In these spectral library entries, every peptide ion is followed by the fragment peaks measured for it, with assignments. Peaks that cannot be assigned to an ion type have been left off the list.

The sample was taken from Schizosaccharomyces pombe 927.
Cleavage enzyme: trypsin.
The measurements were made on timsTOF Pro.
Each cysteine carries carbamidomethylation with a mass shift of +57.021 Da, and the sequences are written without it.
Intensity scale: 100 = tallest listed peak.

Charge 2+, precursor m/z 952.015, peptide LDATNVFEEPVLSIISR
300.156	16	b3
386.202	12	internal-ATNV
401.200	13	b4
497.240	39	b5-H2O
515.239	24	b5
575.349	40	y5
597.281	24	b6-NH3
614.314	57	b6
744.353	15	b7-NH3
761.381	19	b7
884.559	100	y8
1013.601	60	y9
1142.658	28	y10
1289.714	60	y11
1903.013	33	precursor
Confidence in the match: almost certain

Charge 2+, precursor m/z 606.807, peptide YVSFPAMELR
288.199	7	y2
332.158	14	b3-H2O
350.168	14	b3
358.695	6	y6²⁺
417.248	4	y3
716.377	100	y6
863.448	11	y7
950.477	80	y8
Confidence in the match: almost certain